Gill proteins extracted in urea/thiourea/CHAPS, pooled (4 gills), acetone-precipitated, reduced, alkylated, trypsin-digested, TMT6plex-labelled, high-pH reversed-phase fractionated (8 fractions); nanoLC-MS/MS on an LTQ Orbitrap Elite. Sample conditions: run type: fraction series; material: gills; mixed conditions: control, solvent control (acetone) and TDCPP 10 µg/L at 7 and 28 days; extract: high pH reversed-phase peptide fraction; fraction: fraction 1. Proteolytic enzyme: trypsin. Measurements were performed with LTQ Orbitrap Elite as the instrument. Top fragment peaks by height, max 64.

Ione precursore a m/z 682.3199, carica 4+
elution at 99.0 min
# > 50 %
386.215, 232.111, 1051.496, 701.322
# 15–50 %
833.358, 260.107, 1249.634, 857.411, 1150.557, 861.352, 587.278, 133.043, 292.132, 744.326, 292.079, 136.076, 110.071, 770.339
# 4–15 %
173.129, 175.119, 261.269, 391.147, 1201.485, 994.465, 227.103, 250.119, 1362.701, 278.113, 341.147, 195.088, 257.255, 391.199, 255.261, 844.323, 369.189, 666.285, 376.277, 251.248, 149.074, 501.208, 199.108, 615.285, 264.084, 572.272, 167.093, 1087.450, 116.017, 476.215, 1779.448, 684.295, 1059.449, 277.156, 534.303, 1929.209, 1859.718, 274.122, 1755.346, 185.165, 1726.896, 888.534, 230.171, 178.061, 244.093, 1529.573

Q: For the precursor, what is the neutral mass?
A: Taking the proton mass 1.00728 off the m/z and then multiplying by 4 gives 2725.250 Da.

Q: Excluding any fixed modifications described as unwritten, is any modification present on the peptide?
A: Affirmative: carbamidomethylation on C7.

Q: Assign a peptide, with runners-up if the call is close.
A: SIRDDNC(+57.02)PENYIVVGHIENDPNR
Probability correct: 99%

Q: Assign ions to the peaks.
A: y1 at 175.119, y3 at 386.215, y5 at 615.285, y6 at 744.326, y7 at 857.411, y8 at 994.465, y9 at 1051.496, y10 at 1150.557, y11 at 1249.634, y12 at 1362.701, b5 at 587.278, b6 at 701.322, b7 at 861.352, b9 at 1087.450, b10 at 1201.485, y3-NH3 at 369.189, b6-NH3 at 684.295, b7-NH3 at 844.323, a2 at 173.129, a7 at 833.358, a9 at 1059.449, internal GH-CO at 167.093, internal GH at 195.088, internal PE-CO at 199.108, internal PE at 227.103, internal EN at 244.093, internal NY-CO at 250.119, internal YI at 277.156, internal NY at 278.113, internal PEN at 341.147, internal NYI at 391.199, internal RDDN at 501.208, imm H at 110.071, imm C(cam) at 133.043, imm Y at 136.076

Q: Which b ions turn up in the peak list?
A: b5, b6, b7, b9 and b10.